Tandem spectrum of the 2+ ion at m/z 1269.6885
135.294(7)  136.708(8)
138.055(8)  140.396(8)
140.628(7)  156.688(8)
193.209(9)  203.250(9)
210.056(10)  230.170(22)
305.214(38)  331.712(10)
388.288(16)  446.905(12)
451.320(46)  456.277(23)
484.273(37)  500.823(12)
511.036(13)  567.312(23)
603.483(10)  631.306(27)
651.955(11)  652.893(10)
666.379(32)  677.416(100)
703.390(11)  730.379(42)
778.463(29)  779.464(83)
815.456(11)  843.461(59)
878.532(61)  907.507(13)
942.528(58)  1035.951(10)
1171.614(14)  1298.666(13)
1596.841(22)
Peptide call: (tmtpro)-YM(diox)VLVPSQLYTETPEK(tmtpro)
Confidence: 90%
Lower-ranked matches: none found
Formula: C103[13C]14H186N20[15N]4O35S; Calculated mass: 2537.3584 Da; Intensity explained: 48%; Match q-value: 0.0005; Neutral mass: 2537.362 Da; Residues whose order the peaks leave open: Y1-M2, P6-L9, Y10-T11, P14-E15
Ion assignments:
135.294(7)[?]  136.708(8)[?]
138.055(8)[?]  140.396(8)[?]
140.628(7)[?]  156.688(8)[?]
193.209(9)[?]  203.250(9)[?]
210.056(10)[?]  230.170(22)[?]
305.214(38)[whole tag]  331.712(10)[?]
388.288(16)[?]  446.905(12)[?]
451.320(46)[y_1]  456.277(23)[?]
484.273(37)[?]  500.823(12)[?]
511.036(13)[?]  567.312(23)[?]
603.483(10)[?]  631.306(27)[b_2]
651.955(11)[?]  652.893(10)[?]
666.379(32)[?]  677.416(100)[y_3]
703.390(11)[?]  730.379(42)[b_3]
778.463(29)[y_4]  779.464(83)[?]
815.456(11)[?]  843.461(59)[b_4]
878.532(61)[?]  907.507(13)[y_5]
942.528(58)[b_5]  1035.951(10)[?]
1171.614(14)[y_7]  1298.666(13)[?]
1596.841(22)[y_11]

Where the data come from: The sample was obtained from Mus musculus. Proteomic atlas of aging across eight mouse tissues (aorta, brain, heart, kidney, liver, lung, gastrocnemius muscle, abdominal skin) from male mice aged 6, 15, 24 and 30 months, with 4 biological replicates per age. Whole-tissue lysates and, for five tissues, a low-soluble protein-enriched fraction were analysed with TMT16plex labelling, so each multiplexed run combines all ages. The sample: strain: C57BL/6J; genotype: wild type; mixed in run: ages 6, 15, 24 and 30 months. The protease used was trypsin. The instrument was Orbitrap Fusion Lumos.